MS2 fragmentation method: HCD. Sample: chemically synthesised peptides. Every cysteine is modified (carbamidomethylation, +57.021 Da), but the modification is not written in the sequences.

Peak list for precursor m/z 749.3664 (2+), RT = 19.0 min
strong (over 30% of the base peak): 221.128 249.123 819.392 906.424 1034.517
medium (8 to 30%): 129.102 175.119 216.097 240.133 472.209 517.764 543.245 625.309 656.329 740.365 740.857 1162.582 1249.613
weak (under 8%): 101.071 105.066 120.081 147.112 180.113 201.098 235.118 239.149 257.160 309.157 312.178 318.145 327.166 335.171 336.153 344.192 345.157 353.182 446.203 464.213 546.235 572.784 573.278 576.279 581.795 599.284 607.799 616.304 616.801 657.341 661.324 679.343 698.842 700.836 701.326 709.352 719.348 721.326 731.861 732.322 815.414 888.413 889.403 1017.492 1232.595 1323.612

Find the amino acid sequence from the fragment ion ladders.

The precursor's neutral mass is 1496.718 Da, given m/z 749.3664 and charge 2+.

y series, read from the C-terminus, beginning at water plus a proton (19.018):
y1 175.119: +156.101 = R
y2 312.178: +137.059 = H
y3 472.209: +160.031 = C(+57.02)
y4 543.245: +71.036 = A
y5 656.329: +113.084 = L/I
y6 819.392: +163.063 = Y
y7 906.424: +87.032 = S
y8 1034.517: +128.093 = K
y9 1162.582: +128.065 = Q
y10 1249.613: +87.031 = S
Last y -> MH+ (whole peptide): 248.11 = a gap that fits F + T (order open)

b series | from N-terminus | start H+ (1.007):
b2 249.123: +248.116 = a gap that fits F + T (order open)
b3 336.153: +87.030 = S
b4 464.213: +128.060 = Q
b6 679.343: +215.130 = a gap that fits K + S (order open)
b? 1323.612: +644.269 = an unassigned stretch
From: last b ion; to: whole peptide (MH+ - H2O); difference: 156.10 = R

Result: <248.116>SQKSYLACHR, incomplete where a mass is shown. Each L may be isoleucine.

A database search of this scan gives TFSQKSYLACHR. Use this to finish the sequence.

Gap 248.116 -> TF (248.116)
Total: 1496.719 Da calculated, 1496.718 Da from the precursor.

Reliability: almost certain
Assigned peaks: 101.071 imm Q, 120.081 imm F, 175.119 y1, 216.097 SQ internal, 221.128 a2, 249.123 b2, 257.160 QK internal, 312.178 y2, 318.145 b3-H2O, 336.153 b3, 344.192 SQK internal, 345.157 LAC internal, 446.203 b4-H2O, 464.213 b4, 472.209 y3, 517.764 y8 2+, 543.245 y4, 572.784 y9-H2O 2+, 573.278 y9-NH3 2+, 581.795 y9 2+, 616.304 y10-H2O 2+, 616.801 y10-NH3 2+, 625.309 y10 2+, 656.329 y5, 661.324 b6-H2O, 679.343 b6, 698.842 y11 2+, 740.365 precursor-H2O 2+, 740.857 precursor-NH3 2+, 819.392 y6, 888.413 y7-H2O, 889.403 y7-NH3, 906.424 y7, 1017.492 y8-NH3, 1034.517 y8, 1162.582 y9, 1249.613 y10, 1323.612 b11